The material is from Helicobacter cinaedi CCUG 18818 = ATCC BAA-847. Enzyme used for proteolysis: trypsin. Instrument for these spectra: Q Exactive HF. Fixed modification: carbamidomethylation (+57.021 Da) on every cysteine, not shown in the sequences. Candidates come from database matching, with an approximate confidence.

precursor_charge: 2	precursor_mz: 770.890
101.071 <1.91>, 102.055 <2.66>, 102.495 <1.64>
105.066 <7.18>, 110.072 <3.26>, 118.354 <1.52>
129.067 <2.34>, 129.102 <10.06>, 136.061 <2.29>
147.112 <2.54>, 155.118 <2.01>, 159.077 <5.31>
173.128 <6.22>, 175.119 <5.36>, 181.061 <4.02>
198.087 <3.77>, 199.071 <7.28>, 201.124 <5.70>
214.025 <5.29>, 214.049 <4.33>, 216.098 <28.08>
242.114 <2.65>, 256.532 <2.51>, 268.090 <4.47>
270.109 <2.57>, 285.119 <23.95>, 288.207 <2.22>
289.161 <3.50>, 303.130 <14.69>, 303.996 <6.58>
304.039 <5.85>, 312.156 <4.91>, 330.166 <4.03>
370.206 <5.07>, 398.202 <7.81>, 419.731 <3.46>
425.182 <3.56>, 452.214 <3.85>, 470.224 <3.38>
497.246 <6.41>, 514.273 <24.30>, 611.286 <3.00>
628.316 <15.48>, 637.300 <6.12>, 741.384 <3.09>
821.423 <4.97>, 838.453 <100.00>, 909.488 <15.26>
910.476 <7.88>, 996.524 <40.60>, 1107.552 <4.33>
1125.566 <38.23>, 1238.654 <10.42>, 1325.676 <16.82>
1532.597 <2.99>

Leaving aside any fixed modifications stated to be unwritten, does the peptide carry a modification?
None to report.

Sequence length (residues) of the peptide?
14 residues.

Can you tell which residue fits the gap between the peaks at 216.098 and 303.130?
Difference 87.032, in line with serine (S) (residue mass 87.032).

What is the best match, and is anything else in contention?
SQSIESAPINPQNR
Assignment confidence: 99%

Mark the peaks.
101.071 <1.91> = immonium Q, 102.055 <2.66> = immonium E, 102.495 <1.64> = n/a
105.066 <7.18> = n/a, 110.072 <3.26> = n/a, 118.354 <1.52> = n/a
129.067 <2.34> = n/a, 129.102 <10.06> = n/a, 136.061 <2.29> = n/a
147.112 <2.54> = n/a, 155.118 <2.01> = n/a, 159.077 <5.31> = SA internal
173.128 <6.22> = SI-28 internal, 175.119 <5.36> = y1, 181.061 <4.02> = n/a
198.087 <3.77> = b2-18, 199.071 <7.28> = b2-17, 201.124 <5.70> = SI internal
214.025 <5.29> = n/a, 214.049 <4.33> = n/a, 216.098 <28.08> = b2
242.114 <2.65> = n/a, 256.532 <2.51> = n/a, 268.090 <4.47> = n/a
270.109 <2.57> = n/a, 285.119 <23.95> = b3-18, 288.207 <2.22> = n/a
289.161 <3.50> = y2, 303.130 <14.69> = b3, 303.996 <6.58> = n/a
304.039 <5.85> = n/a, 312.156 <4.91> = SIE-18 internal, 330.166 <4.03> = SIE internal
370.206 <5.07> = n/a, 398.202 <7.81> = b4-18, 419.731 <3.46> = y7^2+
425.182 <3.56> = n/a, 452.214 <3.85> = n/a, 470.224 <3.38> = n/a
497.246 <6.41> = y4-17, 514.273 <24.30> = y4, 611.286 <3.00> = y5-17
628.316 <15.48> = y5, 637.300 <6.12> = n/a, 741.384 <3.09> = n/a
821.423 <4.97> = y7-17, 838.453 <100.00> = y7, 909.488 <15.26> = y8
910.476 <7.88> = n/a, 996.524 <40.60> = y9, 1107.552 <4.33> = n/a
1125.566 <38.23> = y10, 1238.654 <10.42> = y11, 1325.676 <16.82> = y12
1532.597 <2.99> = n/a